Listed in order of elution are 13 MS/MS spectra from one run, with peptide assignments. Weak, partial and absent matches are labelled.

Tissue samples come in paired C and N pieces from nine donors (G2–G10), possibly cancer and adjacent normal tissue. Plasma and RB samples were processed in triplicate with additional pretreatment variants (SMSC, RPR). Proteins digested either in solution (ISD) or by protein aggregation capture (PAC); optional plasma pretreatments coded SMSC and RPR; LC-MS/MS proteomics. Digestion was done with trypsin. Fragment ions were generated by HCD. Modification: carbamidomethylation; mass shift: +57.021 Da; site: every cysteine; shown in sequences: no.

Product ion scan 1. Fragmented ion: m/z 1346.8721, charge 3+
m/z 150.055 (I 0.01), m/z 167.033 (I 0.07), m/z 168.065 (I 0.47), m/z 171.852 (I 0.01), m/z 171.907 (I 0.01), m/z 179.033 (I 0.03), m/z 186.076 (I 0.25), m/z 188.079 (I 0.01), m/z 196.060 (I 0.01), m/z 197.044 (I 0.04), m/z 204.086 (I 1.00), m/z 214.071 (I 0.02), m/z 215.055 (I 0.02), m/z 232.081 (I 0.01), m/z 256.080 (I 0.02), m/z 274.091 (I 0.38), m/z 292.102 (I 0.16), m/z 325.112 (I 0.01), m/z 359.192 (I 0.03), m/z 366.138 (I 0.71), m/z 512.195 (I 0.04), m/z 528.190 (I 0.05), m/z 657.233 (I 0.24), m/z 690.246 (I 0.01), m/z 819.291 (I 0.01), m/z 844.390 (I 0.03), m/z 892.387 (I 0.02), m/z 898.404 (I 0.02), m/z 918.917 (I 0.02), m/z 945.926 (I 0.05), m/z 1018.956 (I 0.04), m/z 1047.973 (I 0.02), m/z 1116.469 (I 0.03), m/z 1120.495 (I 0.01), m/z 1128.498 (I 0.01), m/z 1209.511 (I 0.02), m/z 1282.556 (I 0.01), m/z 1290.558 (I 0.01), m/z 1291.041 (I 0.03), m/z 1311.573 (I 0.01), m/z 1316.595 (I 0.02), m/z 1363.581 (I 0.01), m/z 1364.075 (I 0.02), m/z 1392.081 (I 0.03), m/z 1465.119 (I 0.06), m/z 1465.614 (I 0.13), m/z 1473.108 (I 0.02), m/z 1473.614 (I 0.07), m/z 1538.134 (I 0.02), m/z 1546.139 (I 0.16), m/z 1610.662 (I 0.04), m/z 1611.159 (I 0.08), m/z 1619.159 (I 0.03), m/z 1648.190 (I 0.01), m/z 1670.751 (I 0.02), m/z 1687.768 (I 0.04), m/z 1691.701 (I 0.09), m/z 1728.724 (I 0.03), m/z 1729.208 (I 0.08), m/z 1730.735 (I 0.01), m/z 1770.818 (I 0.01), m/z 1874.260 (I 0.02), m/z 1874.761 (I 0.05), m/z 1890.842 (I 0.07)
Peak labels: {"y3": 359.192, "y8": 892.387, "y10": 1116.469, "y12": 1316.595, "b13-18": 1311.573, "HexNAc-2H2O": 168.065, "HexNAc-H2O": 186.076, "HexNAc": 204.086, "NeuAc-H2O": 274.091, "NeuAc": 292.102, "HexHexNAc": 366.138, "HexHexNAcFuc": 512.195, "Hex2HexNAc": 528.190, "HexHexNAcNeuAc": 657.233, "Y0^2+": 844.390, "Y1^2+": 945.926, "Y1+Fuc^2+": 1018.956, "Y2+Fuc^2+": 1120.495, "Y3^2+": 1128.498, "Y4^2+": 1209.511, "Y5^2+": 1290.558, "Y0": 1687.768, "Y1": 1890.842}
Peptide call: NASVSISHNSCTAPDK plus an N-glycan of composition HexNAc4Hex5Fuc1NeuAc2 (+2350.830 Da), site not determined (90%)
Precursor neutral mass: 4037.594 Da

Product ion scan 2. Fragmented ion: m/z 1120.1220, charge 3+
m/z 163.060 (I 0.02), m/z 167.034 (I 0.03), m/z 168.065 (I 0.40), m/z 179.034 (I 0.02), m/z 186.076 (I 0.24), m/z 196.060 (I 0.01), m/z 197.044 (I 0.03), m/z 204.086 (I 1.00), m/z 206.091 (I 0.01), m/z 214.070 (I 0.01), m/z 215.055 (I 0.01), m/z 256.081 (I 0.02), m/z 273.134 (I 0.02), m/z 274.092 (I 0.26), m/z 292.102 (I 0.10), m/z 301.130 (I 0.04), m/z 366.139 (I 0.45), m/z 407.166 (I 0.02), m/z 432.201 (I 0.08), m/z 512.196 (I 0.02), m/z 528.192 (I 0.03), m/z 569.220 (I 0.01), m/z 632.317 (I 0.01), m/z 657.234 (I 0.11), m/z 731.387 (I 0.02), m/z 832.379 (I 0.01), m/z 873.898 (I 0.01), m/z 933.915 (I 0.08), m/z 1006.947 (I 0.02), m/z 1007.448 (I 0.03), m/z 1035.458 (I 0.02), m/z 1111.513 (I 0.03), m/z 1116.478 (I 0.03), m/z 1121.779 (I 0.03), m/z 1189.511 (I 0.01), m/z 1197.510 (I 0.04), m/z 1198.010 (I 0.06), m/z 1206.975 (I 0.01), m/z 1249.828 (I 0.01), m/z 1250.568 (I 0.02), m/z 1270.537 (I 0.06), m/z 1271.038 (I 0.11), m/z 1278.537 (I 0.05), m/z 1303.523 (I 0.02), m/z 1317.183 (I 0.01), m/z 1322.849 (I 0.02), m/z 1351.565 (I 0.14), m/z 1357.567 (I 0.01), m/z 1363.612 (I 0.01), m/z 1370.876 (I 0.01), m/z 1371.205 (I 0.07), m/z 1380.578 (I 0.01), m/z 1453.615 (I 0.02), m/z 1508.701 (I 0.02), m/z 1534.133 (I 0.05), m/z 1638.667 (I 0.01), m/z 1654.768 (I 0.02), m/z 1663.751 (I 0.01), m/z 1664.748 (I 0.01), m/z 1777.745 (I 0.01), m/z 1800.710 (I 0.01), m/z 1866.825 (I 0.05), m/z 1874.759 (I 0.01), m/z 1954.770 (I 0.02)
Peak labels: {"y3": 432.201, "y5": 632.317, "y6": 731.387, "y12": 1363.612, "b2": 301.130, "a2": 273.134, "HexNAc-2H2O": 168.065, "HexNAc-H2O": 186.076, "HexNAc": 204.086, "NeuAc-H2O": 274.092, "NeuAc": 292.102, "HexHexNAc": 366.139, "HexHexNAcFuc": 512.196, "Hex2HexNAc": 528.192, "HexHexNAcNeuAc": 657.234, "Y0^2+": 832.379, "Y1^2+": 933.915, "Y1+Fuc^2+": 1006.947, "Y2^2+": 1035.458, "Y4^2+": 1197.510, "Y5^2+": 1278.537, "Y0": 1663.751, "Y1": 1866.825, "Y1+Fuc^2+ isotope": 1007.448, "Y4^2+ isotope": 1198.010, "Y0 isotope": 1664.748}
Peptide call: HYTN[+1694.6027]SSQDVTVPCR (90%)
Molecular formula: C133H212N26O72S
Theoretical neutral mass: 3357.3448 Da
Precursor neutral mass: 3357.344 Da
Residues whose order the peaks leave open: H1-Y2, T3-D8, T10-V11, P12-R14

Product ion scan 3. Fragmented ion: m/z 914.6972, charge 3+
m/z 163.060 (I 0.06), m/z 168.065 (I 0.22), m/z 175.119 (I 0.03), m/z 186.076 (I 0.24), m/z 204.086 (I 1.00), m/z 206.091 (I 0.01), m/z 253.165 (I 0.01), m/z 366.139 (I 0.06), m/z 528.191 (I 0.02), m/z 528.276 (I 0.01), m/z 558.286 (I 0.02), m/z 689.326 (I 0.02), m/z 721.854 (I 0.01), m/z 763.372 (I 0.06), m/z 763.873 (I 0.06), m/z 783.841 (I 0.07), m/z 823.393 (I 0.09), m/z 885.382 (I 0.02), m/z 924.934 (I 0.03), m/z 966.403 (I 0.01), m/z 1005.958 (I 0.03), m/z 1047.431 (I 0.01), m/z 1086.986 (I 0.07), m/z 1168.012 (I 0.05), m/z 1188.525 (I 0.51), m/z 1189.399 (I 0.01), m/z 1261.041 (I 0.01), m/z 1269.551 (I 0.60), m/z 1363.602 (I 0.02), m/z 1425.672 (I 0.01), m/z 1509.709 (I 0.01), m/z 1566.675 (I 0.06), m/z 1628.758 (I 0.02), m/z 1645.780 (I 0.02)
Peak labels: no assignments
Peptide call: no reliable match
Precursor neutral mass: 2741.070 Da

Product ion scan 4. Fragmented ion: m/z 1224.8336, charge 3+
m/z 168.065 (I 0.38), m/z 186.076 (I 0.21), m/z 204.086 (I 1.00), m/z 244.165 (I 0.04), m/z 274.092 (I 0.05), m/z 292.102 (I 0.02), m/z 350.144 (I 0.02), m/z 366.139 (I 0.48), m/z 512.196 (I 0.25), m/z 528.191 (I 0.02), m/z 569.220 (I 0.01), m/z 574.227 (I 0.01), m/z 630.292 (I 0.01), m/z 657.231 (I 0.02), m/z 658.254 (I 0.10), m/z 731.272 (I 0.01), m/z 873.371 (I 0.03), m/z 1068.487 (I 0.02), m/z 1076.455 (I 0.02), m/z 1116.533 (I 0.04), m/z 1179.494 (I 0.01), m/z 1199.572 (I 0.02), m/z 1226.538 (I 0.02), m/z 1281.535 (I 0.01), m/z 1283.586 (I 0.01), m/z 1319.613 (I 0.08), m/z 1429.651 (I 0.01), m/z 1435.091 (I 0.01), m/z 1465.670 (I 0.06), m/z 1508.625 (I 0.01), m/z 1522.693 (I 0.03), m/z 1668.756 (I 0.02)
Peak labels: {"y2": 244.165, "b5": 574.227, "b8": 873.371, "HexNAc-2H2O": 168.065, "HexNAc-H2O": 186.076, "HexNAc": 204.086, "HexHexNAc": 366.139, "Hex2HexNAc": 528.191, "Y0": 1116.533, "Y1": 1319.613, "Y2": 1522.693}
Peptide call: NECGILADPK, glycosylated (about 2556 Da of glycan, composition uncertain) (90%)
Precursor neutral mass: 3671.479 Da

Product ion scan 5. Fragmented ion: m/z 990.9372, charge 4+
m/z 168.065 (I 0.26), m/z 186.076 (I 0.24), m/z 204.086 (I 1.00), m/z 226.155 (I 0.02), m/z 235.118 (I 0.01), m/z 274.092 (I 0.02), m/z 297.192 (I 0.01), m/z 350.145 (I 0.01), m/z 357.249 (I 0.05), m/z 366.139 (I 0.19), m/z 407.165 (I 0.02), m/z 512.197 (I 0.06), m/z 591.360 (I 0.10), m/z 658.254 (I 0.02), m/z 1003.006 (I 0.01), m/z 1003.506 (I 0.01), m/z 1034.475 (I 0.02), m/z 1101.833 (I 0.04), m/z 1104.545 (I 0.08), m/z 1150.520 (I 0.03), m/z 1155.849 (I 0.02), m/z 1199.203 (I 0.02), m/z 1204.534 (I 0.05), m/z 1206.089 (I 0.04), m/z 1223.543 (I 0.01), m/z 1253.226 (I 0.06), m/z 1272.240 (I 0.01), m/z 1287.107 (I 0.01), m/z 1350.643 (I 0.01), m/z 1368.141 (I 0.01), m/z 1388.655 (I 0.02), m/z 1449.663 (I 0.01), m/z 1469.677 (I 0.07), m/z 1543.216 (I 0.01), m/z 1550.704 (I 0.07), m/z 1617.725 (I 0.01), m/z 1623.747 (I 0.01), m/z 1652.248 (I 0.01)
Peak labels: no assignments
Peptide call: no peptide assigned
Precursor neutral mass: 3959.720 Da

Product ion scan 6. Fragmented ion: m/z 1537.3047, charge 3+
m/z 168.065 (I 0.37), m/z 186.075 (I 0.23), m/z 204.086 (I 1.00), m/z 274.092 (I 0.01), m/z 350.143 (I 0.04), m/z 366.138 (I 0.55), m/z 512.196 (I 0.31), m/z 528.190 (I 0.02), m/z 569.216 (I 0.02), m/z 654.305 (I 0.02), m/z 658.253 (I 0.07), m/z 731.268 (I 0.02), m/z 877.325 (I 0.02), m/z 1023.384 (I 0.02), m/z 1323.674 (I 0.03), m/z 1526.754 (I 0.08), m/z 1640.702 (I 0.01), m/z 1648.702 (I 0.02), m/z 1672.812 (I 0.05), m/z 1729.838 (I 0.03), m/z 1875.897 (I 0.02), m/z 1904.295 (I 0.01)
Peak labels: no assignments
Peptide call: no peptide assigned
Precursor neutral mass: 4608.892 Da

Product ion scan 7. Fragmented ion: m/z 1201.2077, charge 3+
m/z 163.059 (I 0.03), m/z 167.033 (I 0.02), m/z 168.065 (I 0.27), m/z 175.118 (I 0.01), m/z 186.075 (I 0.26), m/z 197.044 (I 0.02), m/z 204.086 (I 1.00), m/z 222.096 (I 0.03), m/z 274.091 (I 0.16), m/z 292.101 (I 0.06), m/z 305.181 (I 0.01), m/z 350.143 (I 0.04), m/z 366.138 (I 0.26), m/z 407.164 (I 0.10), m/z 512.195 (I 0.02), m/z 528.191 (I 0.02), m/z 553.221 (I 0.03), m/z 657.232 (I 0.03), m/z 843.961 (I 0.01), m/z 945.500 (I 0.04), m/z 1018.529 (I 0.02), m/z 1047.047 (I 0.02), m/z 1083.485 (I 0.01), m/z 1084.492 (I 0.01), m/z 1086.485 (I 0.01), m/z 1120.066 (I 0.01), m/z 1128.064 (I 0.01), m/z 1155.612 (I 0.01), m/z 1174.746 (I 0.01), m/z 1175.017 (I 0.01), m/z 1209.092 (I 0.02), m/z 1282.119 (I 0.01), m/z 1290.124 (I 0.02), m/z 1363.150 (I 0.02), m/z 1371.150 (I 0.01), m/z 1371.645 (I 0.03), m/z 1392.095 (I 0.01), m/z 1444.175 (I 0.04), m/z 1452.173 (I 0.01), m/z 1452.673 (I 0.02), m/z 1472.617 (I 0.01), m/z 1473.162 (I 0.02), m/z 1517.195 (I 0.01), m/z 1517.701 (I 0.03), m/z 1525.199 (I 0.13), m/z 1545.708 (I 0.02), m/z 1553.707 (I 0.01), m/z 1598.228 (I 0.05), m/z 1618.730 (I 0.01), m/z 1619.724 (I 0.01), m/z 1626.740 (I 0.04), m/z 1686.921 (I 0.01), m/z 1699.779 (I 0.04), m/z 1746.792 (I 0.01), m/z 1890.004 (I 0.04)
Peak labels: no assignments
Peptide call: no confident match
Precursor neutral mass: 3600.601 Da

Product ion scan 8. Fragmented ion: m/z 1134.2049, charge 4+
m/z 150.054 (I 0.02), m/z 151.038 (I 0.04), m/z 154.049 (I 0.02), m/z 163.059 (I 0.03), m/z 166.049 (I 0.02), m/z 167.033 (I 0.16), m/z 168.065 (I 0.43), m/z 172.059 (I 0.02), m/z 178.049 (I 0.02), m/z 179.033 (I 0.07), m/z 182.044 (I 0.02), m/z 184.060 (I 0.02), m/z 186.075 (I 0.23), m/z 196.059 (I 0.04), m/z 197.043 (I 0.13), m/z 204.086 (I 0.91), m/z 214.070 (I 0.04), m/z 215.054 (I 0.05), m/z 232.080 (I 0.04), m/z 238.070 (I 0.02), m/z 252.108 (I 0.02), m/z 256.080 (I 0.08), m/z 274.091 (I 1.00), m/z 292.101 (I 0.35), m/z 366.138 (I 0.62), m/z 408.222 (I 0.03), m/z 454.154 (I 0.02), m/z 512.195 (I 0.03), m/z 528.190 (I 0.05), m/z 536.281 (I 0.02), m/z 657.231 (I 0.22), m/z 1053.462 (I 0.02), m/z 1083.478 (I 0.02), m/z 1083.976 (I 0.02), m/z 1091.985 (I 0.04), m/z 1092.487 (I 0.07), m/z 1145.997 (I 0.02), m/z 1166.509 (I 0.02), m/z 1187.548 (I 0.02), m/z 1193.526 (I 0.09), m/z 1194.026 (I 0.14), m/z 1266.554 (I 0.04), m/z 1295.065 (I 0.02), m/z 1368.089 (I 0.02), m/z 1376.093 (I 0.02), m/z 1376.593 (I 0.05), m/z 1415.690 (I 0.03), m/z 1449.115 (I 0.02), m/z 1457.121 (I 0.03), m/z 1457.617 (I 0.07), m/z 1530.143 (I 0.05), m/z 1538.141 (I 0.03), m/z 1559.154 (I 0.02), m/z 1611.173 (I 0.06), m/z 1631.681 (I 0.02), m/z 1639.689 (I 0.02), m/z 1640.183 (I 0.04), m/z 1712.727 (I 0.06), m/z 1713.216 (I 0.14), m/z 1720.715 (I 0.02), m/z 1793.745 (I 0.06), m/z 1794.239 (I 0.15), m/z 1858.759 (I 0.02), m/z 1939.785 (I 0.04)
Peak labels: {"y4": 408.222, "y5": 536.281, "y10": 1187.548, "b2": 252.108, "HexNAc-2H2O": 168.065, "HexNAc-H2O": 186.075, "HexNAc": 204.086, "NeuAc-H2O": 274.091, "NeuAc": 292.101, "HexHexNAc": 366.138, "HexHexNAcFuc": 512.195, "Hex2HexNAc": 528.190, "HexHexNAcNeuAc": 657.231, "Y0^2+": 1091.985, "Y1^2+": 1193.526, "Y1+Fuc^2+": 1266.554, "Y2^2+": 1295.065, "Y2+Fuc^2+": 1368.089, "Y3^2+": 1376.093, "Y4^2+": 1457.121, "Y5^2+": 1538.141, "Y0^2+ isotope": 1092.487, "Y1^2+ isotope": 1194.026, "Y3^2+ isotope": 1376.593, "Y4^2+ isotope": 1457.617}
Peptide call: N[+2350.8304]HTCNLQQTCYNLQGGFK (90%)
Molecular formula: C181H285N35O95S2
Theoretical neutral mass: 4532.7988 Da
Precursor neutral mass: 4532.790 Da
Residues whose order the peaks leave open: N1-H2, T3-Q8, T9-L13, G15-K18

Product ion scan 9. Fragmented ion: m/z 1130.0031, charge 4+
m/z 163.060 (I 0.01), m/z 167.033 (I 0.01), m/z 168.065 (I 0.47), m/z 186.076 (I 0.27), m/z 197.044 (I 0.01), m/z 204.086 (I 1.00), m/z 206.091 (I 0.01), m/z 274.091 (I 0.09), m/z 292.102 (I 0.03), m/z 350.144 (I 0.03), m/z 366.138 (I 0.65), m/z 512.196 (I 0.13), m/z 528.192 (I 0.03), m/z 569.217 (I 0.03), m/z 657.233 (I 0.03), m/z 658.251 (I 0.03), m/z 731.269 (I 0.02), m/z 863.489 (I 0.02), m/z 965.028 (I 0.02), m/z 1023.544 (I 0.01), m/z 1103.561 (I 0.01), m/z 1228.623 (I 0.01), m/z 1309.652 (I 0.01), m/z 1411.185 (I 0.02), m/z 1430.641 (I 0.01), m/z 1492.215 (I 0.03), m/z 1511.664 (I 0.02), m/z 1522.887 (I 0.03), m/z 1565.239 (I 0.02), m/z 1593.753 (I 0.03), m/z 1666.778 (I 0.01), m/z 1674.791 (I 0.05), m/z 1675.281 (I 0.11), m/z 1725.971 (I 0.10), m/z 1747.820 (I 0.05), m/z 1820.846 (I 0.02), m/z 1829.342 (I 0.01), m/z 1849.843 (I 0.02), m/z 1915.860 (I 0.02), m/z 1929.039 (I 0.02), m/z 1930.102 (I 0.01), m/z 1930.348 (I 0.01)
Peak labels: no assignments
Peptide call: unidentified
Precursor neutral mass: 4515.983 Da

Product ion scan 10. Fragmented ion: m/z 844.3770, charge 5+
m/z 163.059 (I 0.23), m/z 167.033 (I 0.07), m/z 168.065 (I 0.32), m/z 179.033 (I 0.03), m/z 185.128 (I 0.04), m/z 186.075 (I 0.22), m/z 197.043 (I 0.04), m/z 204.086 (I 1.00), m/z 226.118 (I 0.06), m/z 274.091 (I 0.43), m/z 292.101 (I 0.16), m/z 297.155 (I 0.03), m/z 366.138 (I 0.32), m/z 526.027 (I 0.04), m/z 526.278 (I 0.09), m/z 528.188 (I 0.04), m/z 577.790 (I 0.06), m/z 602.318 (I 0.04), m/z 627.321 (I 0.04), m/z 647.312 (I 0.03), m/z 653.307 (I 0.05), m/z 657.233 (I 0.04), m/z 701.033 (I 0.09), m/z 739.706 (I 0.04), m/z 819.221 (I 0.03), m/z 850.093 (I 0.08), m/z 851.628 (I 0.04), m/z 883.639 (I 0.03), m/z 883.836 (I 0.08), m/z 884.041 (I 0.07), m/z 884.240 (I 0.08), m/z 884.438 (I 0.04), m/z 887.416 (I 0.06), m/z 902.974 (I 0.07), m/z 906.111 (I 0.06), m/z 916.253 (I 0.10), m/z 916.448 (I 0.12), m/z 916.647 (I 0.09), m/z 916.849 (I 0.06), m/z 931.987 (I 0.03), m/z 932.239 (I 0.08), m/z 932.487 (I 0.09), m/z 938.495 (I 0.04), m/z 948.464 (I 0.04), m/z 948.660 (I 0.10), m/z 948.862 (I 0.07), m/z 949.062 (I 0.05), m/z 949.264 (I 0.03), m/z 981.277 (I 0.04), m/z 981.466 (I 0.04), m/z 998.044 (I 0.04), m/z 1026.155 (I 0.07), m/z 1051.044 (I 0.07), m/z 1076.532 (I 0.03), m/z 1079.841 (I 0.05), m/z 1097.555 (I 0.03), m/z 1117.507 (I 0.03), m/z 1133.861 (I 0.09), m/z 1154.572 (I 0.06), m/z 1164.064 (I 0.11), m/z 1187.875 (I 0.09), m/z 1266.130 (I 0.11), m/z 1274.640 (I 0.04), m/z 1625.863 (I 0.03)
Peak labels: {"y5": 653.307, "y7": 887.416, "y9": 1097.555, "y10": 1154.572, "y10^2+": 577.790, "y11^2+": 627.321, "b2": 226.118, "b6-17": 647.312, "HexNAc-2H2O": 168.065, "HexNAc-H2O": 186.075, "HexNAc": 204.086, "NeuAc-H2O": 274.091, "NeuAc": 292.101, "HexHexNAc": 366.138, "Hex2HexNAc": 528.188, "HexHexNAcNeuAc": 657.233, "Y1^3+": 850.093, "Y5^3+": 1079.841, "Y1^2+": 1274.640}
Peptide call: QPQPN[+1872.6505]VSELVVGPLPHPSYMR (90%)
Molecular formula: C176H281N33O83S
Theoretical neutral mass: 4216.8503 Da
Precursor neutral mass: 4216.849 Da
Residues whose order the peaks leave open: Q1-P2, Q3-V10, P13-L14, P15-H16, P17-R21

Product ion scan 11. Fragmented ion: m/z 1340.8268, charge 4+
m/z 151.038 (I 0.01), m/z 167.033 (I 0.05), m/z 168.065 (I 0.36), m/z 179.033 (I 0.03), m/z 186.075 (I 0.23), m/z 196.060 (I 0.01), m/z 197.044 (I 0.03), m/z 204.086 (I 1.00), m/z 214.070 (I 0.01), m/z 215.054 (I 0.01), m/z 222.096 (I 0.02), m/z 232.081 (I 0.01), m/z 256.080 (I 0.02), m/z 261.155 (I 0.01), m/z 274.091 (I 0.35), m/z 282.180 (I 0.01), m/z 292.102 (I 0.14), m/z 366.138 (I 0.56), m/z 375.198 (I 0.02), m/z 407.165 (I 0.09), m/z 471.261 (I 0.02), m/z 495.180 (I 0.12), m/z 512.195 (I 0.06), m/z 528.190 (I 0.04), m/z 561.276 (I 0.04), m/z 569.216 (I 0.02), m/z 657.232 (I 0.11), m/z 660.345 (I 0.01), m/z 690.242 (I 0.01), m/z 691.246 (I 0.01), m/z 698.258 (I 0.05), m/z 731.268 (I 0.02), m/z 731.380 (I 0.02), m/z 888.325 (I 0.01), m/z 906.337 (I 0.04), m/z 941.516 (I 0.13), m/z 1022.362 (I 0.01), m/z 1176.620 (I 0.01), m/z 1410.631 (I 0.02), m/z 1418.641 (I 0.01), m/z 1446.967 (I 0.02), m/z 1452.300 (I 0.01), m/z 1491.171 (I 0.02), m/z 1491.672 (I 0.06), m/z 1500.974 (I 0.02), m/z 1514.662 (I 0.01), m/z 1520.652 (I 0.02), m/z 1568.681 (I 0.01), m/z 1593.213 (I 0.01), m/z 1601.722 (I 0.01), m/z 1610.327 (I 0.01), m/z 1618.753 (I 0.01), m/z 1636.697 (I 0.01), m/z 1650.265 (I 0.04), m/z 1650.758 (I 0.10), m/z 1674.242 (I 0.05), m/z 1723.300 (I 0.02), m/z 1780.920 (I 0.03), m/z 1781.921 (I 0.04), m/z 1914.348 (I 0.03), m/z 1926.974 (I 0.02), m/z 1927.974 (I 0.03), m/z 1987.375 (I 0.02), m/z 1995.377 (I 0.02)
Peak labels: no assignments
Peptide call: no confident match
Precursor neutral mass: 5359.278 Da

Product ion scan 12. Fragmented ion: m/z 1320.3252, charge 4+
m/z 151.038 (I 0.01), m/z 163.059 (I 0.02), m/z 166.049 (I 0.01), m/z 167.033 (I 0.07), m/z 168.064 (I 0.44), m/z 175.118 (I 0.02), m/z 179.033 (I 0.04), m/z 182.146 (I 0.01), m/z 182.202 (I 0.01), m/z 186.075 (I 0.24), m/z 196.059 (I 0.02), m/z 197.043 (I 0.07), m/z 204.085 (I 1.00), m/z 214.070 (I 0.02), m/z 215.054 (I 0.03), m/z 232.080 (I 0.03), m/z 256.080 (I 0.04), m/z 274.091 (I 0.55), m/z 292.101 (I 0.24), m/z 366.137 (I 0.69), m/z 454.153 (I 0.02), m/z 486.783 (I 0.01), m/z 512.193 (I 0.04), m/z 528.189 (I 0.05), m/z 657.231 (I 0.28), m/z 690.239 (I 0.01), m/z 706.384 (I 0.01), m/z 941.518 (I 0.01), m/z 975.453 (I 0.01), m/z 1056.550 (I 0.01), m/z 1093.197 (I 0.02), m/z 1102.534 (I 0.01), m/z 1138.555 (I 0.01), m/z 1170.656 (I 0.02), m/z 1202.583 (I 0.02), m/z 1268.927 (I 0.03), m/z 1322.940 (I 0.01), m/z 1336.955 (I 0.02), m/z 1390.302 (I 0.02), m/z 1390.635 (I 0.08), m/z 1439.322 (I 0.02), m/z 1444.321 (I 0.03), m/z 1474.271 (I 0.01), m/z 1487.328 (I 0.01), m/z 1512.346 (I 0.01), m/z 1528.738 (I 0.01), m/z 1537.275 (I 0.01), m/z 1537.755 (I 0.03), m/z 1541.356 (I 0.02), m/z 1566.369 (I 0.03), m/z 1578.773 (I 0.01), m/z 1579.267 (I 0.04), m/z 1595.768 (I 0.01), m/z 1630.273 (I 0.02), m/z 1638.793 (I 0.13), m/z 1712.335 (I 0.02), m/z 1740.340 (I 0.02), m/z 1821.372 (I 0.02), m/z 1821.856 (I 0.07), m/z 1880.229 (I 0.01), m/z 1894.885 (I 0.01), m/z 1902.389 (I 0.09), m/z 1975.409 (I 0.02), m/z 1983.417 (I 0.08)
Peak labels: no assignments
Peptide call: no reliable match
Precursor neutral mass: 5277.272 Da

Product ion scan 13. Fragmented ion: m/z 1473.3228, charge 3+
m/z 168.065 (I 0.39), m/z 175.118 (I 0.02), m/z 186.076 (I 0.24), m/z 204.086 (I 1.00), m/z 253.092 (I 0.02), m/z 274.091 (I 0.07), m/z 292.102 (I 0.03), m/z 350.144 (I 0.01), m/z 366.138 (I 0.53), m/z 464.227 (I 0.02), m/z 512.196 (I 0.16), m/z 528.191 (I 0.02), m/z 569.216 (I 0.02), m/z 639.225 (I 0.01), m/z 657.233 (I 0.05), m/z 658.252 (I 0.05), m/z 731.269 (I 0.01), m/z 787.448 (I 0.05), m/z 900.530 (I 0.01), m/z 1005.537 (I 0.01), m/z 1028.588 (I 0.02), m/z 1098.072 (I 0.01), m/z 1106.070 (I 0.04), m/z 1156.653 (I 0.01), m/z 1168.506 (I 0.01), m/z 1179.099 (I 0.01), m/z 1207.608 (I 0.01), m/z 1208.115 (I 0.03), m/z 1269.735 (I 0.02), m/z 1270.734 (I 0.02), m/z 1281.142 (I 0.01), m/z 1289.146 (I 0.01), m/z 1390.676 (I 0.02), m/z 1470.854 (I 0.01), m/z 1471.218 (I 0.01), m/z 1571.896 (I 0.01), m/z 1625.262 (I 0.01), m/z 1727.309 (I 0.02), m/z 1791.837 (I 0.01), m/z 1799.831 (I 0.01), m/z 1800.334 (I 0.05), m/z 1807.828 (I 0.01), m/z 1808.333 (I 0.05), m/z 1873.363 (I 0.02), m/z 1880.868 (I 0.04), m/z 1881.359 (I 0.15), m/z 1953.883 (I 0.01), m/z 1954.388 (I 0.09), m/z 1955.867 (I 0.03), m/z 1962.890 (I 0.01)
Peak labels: {"y1": 175.118, "y4": 464.227, "y7": 787.448, "y8": 900.530, "y9": 1028.588, "y10": 1156.653, "y11": 1269.735, "b2": 253.092, "HexNAc-2H2O": 168.065, "HexNAc-H2O": 186.076, "HexNAc": 204.086, "NeuAc-H2O": 274.091, "NeuAc": 292.102, "HexHexNAc": 366.138, "HexHexNAcFuc": 512.196, "Hex2HexNAc": 528.191, "HexHexNAcNeuAc": 657.233, "Y1^2+": 1106.070, "Y1+Fuc^2+": 1179.099, "Y2^2+": 1207.608, "Y2^2+ isotope": 1208.115, "y11 isotope": 1270.734}
Peptide call: DHNATSILQQLPLLSAMR carrying about 2409 Da of N-glycan of unsettled composition, taking the precursor as the M+1 isotope peak (90%)
Precursor neutral mass: 4416.947 Da